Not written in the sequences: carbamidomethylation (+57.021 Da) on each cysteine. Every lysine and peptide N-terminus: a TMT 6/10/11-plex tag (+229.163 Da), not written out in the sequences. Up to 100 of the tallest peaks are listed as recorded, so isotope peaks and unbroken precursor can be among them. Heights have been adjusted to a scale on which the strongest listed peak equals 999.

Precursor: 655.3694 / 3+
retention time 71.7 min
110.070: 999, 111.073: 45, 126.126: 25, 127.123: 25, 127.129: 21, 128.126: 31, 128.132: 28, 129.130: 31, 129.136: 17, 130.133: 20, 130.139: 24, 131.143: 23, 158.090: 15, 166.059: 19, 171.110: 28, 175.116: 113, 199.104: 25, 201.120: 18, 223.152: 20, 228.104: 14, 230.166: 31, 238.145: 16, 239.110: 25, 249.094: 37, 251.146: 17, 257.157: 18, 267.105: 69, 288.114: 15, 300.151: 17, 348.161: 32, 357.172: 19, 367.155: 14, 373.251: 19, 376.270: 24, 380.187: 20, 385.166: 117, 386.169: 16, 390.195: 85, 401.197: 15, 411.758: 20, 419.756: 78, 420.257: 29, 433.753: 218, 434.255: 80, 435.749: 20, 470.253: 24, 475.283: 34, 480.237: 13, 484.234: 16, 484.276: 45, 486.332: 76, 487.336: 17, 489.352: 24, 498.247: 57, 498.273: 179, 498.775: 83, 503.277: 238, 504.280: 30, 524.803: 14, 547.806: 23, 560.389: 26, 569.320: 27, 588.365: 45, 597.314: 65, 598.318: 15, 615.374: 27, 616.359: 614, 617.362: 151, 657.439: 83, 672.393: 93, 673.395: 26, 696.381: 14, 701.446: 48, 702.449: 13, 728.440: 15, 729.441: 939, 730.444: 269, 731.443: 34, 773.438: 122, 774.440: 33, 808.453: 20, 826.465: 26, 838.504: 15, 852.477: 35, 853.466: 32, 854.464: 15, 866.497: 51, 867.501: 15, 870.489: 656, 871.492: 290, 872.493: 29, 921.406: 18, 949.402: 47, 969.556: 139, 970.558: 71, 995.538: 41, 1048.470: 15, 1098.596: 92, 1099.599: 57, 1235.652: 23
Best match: CLLLHEVPTGEIVVR (99%)
Chemical formula: C85[13C]4H151N22[15N]O24S; Precursor mass error: -13.4 ppm; Backbone bonds with an ion: 13 of 14; From protein: Intersectin-1 (Itsn1, Q9Z0R4); Taxon: Mus musculus
Assigned peaks:
ion	m/z
imm. H	110.070
imm. H+i	111.073
reporter	126.126
reporter	127.123
reporter	127.129
reporter	128.126
reporter	128.132
reporter	129.130
reporter	129.136
reporter	130.133
reporter	130.139
reporter	131.143
y1-NH3	158.090
internal-PT-CO	171.110
y1	175.116
internal-PT	199.104
internal-LH-CO	223.152
tag ion	230.166
internal-HE-CO	239.110
internal-HE-H2O	249.094
internal-LH	251.146
y2-NH3	257.157
internal-HE	267.105
internal-TGE	288.114
internal-GEI	300.151
y3	373.251
internal-LHE	380.187
internal-PTGE	385.166
internal-PTGE+i	386.169
b1	390.195
internal-TGEI	401.197
b5²⁺	433.753
b5²⁺+i	434.255
y8²⁺	435.749
a2	475.283
y4	486.332
y4+i	487.336
internal-PTGEI	498.247
b6²⁺	498.273
b6²⁺+i	498.775
b2	503.277
b2+i	504.280
b7²⁺	547.806
a3	588.365
internal-PTGEIV	597.314
internal-PTGEIV+i	598.318
y5	615.374
b3	616.359
b3+i	617.362
y6	672.393
y6+i	673.395
a4	701.446
a4+i	702.449
b4	729.441
b4+i	730.444
b4+2i	731.443
y7	773.438
y7+i	774.440
a5	838.504
y8-H2O	852.477
y8-NH3	853.466
y8-NH3+i	854.464
b5	866.497
b5+i	867.501
y8	870.489
y8+i	871.492
y8+2i	872.493
y9	969.556
y9+i	970.558
b6	995.538
y10	1098.596
y10+i	1099.599
y11	1235.652

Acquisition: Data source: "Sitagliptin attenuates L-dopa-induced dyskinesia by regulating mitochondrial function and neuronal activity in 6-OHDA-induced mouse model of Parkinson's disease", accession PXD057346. Taxonomy: Mus musculus. Experimental condition: run type: fraction series; material: striatum; mixed conditions: vehicle + L-dopa and sitagliptin + L-dopa; fraction: fraction 05. Proteolysis was carried out with trypsin. The fragmentation method was HCD, and the measurements were made on Orbitrap Exploris 240.